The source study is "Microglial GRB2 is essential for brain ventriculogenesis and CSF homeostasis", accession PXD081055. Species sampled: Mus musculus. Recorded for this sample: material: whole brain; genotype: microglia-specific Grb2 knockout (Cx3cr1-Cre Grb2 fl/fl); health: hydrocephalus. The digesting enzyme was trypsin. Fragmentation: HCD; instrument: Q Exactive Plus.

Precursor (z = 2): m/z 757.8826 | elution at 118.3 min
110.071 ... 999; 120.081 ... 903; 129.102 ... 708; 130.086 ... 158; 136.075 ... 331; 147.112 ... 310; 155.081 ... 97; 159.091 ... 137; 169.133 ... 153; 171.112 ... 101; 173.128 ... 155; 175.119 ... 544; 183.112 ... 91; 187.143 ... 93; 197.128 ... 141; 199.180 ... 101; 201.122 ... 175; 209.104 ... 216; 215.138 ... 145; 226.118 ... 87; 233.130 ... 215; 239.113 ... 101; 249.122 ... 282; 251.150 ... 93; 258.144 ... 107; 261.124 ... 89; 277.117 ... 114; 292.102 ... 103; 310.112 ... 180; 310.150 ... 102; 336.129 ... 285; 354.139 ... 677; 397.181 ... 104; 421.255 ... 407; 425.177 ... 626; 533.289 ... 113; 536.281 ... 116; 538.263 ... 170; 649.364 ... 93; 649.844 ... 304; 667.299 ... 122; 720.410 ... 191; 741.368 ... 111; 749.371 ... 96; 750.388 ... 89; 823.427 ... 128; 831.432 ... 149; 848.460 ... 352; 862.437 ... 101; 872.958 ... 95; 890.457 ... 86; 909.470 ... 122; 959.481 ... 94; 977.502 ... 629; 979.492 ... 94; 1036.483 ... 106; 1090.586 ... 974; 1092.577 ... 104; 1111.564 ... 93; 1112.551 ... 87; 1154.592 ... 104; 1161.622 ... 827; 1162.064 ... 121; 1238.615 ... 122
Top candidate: DTHALEQALDFVR
Probability correct: 99%
Theoretical neutral mass: 1513.7525 Da | Mass error: -1.2 ppm | Backbone bonds with an ion: 9 of 12 | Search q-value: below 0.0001 | From protein: Metabotropic glutamate receptor 2 (Grm2, Q14BI2) | Position in protein: 95-107 | Neutral mass: 1513.751 Da | Order taken from the database: D1-T2, Q7-A8, F11-V12
Assigned peaks: 110.07 H immonium | 1090.59 y9 | 120.08 F immonium | 1161.62 y10 | 354.14 b3 | 977.50 y8 | 425.18 b4 | 175.12 y1 | 421.26 y3 | 848.46 y7 | 649.84 y11^2 | 336.13 b3-H2O | 209.10 int HA | 538.26 b5 | 831.43 y7-NH3 | 667.30 b6 | 536.28 y4 | 397.18 a4 | 310.15 int THA | 239.11 int TH | 749.37 precursor-NH3^2 | 649.36 y5